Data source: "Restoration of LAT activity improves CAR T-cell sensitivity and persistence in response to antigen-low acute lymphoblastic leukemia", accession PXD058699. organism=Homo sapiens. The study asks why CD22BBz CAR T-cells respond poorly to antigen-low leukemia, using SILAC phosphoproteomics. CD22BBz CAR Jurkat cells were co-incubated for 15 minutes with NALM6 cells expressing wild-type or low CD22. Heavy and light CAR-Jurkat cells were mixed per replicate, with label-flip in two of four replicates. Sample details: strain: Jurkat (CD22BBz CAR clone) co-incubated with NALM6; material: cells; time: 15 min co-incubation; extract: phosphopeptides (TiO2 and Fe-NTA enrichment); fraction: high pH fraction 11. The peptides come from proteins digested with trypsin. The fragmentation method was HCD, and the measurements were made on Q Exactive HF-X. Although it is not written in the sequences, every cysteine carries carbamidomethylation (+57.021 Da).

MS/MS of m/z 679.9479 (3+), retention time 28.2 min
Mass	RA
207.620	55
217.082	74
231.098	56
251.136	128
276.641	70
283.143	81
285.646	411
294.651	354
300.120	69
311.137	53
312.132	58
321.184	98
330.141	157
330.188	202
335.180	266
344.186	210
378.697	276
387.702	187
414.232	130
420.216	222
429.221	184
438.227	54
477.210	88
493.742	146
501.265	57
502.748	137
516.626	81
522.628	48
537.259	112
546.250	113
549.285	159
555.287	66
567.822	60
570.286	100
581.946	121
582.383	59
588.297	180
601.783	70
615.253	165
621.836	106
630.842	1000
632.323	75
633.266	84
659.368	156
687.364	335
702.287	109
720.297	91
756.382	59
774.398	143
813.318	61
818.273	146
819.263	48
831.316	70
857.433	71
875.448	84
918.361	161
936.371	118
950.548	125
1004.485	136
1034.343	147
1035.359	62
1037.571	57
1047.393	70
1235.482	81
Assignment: R[+6.0201]GGHSSVSTESESSS[+79.9663]FHSS
How sure: speculative
Runners-up: R[+6.0201]GGHSSVSTESESS[+79.9663]SFHSS (speculative); R[+6.0201]GGHSSVSTESES[+79.9663]SSFHSS (speculative); R[+6.0201]GGHSSVSTESESSSFHSS[+79.9663] (speculative)
Source protein: C-X-C chemokine receptor type 4 (CXCR4, P61073)
Protein positions: 334-352
Measured neutral mass: 2036.822 Da
Peaks accounted for (best match):
ion	m/z
y3	330.14
y4	477.21
y7	818.27
y9	1034.34
b4	414.23
b4^2	207.62
b5	501.27
b5^2	251.14
b6	588.30
b6^2	294.65
b7	687.36
b7^2	344.19
b8	774.40
b8^2	387.70
b9	875.45
b9^2	438.23
b10	1004.49
b10^2	502.75
y3-18	312.13
y6-98	633.27
y7-98	720.30
y9-98	936.37
b6-18	570.29
b6-18^2	285.65
b7-18^2	335.18
b8-18	756.38
b8-18^2	378.70
b9-18	857.43
b9-18^2	429.22
b10-18^2	493.74
b11-18^2	537.26
b12-18^2	601.78
a7	659.37
int(ES)	217.08
int(TE)	231.10